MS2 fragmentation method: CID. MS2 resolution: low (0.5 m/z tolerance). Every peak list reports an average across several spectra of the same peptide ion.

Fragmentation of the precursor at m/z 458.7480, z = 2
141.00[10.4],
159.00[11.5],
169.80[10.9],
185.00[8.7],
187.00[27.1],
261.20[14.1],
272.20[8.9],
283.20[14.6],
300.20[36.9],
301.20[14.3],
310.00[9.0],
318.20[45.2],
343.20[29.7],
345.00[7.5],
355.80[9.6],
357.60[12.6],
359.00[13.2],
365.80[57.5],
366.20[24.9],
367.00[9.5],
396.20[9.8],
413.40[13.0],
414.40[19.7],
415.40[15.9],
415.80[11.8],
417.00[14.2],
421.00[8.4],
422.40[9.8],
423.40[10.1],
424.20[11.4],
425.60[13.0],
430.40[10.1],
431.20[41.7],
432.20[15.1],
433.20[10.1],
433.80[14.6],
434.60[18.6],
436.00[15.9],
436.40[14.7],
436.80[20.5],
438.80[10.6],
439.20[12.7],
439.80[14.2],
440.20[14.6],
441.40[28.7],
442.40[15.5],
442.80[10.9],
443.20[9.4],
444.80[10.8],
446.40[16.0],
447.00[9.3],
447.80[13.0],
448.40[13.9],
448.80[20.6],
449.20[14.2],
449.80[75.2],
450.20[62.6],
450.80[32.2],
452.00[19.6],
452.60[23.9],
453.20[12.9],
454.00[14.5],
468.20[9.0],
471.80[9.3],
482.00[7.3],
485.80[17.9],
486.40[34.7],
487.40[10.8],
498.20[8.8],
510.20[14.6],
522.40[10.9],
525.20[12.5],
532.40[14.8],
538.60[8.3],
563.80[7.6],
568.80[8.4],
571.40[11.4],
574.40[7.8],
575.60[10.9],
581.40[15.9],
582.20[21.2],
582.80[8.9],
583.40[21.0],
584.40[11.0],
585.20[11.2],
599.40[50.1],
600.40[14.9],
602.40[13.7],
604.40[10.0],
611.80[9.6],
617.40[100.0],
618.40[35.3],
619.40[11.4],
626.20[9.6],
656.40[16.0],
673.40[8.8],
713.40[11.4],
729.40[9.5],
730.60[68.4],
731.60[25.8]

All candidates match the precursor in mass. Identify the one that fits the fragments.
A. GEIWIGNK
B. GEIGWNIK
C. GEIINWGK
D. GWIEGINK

Selected: A, GEIWIGNK. b and y ions matched: 12 for A, 7 for B, 8 for C and 7 for D.

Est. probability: 0.99
Peaks accounted for: y2 at 261.20, y3 at 318.20, y4 at 431.20, y5 at 617.40, y6 at 730.60, y6++ at 365.80, b2 at 187.00, b3 at 300.20, b4 at 486.40, b5 at 599.40, b6 at 656.40, b5-H2O at 581.40, a3 at 272.20, prec-H2O++ at 449.80, y4 iso1 at 432.20, b4 iso1 at 487.40, b5 iso1 at 600.40, y5 iso1 at 618.40, y6 iso1 at 731.60